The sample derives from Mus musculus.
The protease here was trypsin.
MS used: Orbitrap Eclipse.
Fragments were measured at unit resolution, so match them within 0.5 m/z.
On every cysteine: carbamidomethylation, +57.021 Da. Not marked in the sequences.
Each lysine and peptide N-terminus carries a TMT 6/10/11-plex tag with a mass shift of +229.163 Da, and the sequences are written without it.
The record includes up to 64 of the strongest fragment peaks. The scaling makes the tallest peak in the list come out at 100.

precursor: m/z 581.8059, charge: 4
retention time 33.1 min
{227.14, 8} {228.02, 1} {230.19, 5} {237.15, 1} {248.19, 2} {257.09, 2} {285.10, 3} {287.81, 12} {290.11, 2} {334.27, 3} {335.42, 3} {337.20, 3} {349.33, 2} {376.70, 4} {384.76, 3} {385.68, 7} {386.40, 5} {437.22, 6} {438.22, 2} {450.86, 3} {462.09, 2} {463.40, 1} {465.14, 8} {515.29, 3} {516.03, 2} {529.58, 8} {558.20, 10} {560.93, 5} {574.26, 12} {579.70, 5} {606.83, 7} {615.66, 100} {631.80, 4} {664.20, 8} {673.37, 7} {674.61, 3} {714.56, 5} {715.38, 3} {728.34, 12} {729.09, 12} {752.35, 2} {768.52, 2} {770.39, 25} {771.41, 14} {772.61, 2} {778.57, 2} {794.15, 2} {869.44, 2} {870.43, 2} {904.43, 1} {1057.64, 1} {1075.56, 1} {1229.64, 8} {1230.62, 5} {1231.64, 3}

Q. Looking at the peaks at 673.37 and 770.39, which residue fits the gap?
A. The match is proline (P): gap 97.02, residue mass 97.05.

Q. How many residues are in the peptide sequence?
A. 18 amino acid residues.

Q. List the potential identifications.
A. {"RVVIACEGDPEVPVHFDR": "confident"}

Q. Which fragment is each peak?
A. {"y4++": 287.81, "y2": 290.11, "y5++": 337.20, "b4++": 349.33, "b5++": 384.76, "y6++": 385.68, "b1": 386.40, "y3": 437.22, "y3 isotope": 438.22, "b7++": 529.58, "b8++": 558.20, "y4": 574.26, "b9++": 615.66, "b10++": 664.20, "y5": 673.37, "b11++": 728.34, "y6-H2O": 752.35, "b5": 768.52, "y6": 770.39, "y6 isotope": 771.41, "y7": 869.44, "y7 isotope": 870.43, "b7": 1057.64, "b9": 1229.64, "b9 isotope": 1230.62}